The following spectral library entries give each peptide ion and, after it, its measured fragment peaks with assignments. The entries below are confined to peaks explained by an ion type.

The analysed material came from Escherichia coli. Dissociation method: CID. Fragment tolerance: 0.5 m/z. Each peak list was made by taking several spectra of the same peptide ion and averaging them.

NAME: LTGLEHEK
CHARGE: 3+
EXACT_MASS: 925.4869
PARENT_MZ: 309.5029
Peak m/z, Relative intensity, label
187.1, 7, a(2)
215.1, 9, b(2)
276.1, 4, y(2)
356.8, 75, y(6)²⁺
398.3, 10, y(7)-H2O²⁺
407.3, 100, y(7)²⁺
542.2, 3, y(4)
//
Confidence in the match: 0.99

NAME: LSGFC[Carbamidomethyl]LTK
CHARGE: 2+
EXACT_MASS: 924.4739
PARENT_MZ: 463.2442
Peak m/z, Relative intensity, label
173.2, 8, a(2)
201.0, 18, b(2)
248.3, 4, y(2)
361.3, 2, y(3)
363.1, 2, y(6)²⁺
377.2, 2, a(4)
406.6, 3, y(7)²⁺
454.3, 74, prec-H2O²⁺
521.3, 8, y(4)
522.3, 1, y(4) 13C
668.2, 6, y(5)
669.2, 2, y(5) 13C
678.4, 3, b(6)
725.2, 100, y(6)
726.2, 34, y(6) 13C
761.1, 4, b(7)-H2O
779.3, 3, b(7)
780.2, 2, b(7) 13C
794.2, 3, y(7)-H2O
812.3, 32, y(7)
813.3, 12, y(7) 13C
//
Confidence in the match: 0.99

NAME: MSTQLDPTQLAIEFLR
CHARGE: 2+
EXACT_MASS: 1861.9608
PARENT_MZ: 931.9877
Peak m/z, Relative intensity, label
435.2, 18, y(3)
543.2, 9, b(5)-H2O
564.3, 54, y(4)
565.3, 21, y(4) 13C
676.1, 46, b(6)
748.2, 22, y(6)
749.2, 11, y(6) 13C
772.3, 9, y(13)²⁺
822.8, 13, y(14)²⁺
861.3, 11, y(7)
989.3, 11, y(8)
1002.3, 10, b(9)
1115.3, 15, b(10)
1186.3, 10, b(11)
1187.4, 100, y(10)
1188.6, 68, y(10) 13C
1299.4, 21, b(12)
1302.7, 67, y(11)
1415.7, 19, y(12)
1428.4, 10, b(13)
1429.4, 9, b(13) 13C
//
Confidence in the match: 0.99

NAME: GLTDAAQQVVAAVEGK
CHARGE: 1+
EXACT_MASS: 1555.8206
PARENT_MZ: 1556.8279
Peak m/z, Relative intensity, label
574.4, 26, y(6)
673.4, 39, y(7)
772.5, 29, y(8)
785.4, 15, b(8)
856.5, 13, a(9)
866.4, 35, b(9)-H2O
867.4, 15, b(9)-H2O 13C
884.5, 31, b(9)
900.5, 21, y(9)
955.5, 22, a(10)
965.6, 38, b(10)-H2O
966.4, 13, b(10)-H2O 13C
983.3, 32, b(10)
1026.6, 18, a(11)
1036.5, 40, b(11)-H2O
1037.4, 15, b(11)-H2O 13C
1054.5, 53, b(11)
1099.7, 14, y(11)
1107.6, 36, b(12)-H2O
1108.5, 18, b(12)-H2O 13C
1125.5, 63, b(12)
1170.5, 100, y(12)
1171.5, 21, y(12) 13C
1206.6, 33, b(13)-H2O
1207.6, 14, b(13)-H2O 13C
1224.4, 50, b(13)
1285.6, 16, y(13)
1335.6, 24, b(14)-H2O
1353.6, 32, b(14)
1386.7, 17, y(14)
1410.7, 19, b(15)
1538.8, 56, prec-H2O
//
Confidence in the match: 0.99

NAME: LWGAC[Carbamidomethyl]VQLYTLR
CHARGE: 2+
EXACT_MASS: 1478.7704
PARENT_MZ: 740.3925
Peak m/z, Relative intensity, label
272.2, 6, a(2)
300.2, 10, b(2)
389.2, 22, y(3)
428.2, 7, b(4)
552.3, 30, y(4)
560.3, 5, a(5)
588.3, 8, b(5)
665.2, 20, y(5)
683.8, 21, y(11)²⁺
793.4, 50, y(6)
815.3, 9, b(7)
892.5, 26, y(7)
910.4, 6, b(8)-H2O
928.4, 14, b(8)
1052.5, 41, y(8)
1091.4, 17, b(9)
1123.5, 12, y(9)
1180.5, 100, y(10)
//
Confidence in the match: 0.99

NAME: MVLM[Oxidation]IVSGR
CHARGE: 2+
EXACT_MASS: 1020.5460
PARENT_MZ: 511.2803
Peak m/z, Relative intensity, label
203.1, 30, a(2)
231.3, 27, b(2)
319.3, 61, y(3)
344.3, 17, b(3)
418.3, 83, y(4)
419.1, 11, y(4) 13C
445.9, 11, y(8)²⁺
531.3, 83, y(5)
678.4, 64, y(6)
703.3, 46, b(6)
790.4, 18, b(7)
791.5, 100, y(7)
792.4, 24, y(7) 13C
890.5, 9, y(8)
//
Confidence in the match: 0.99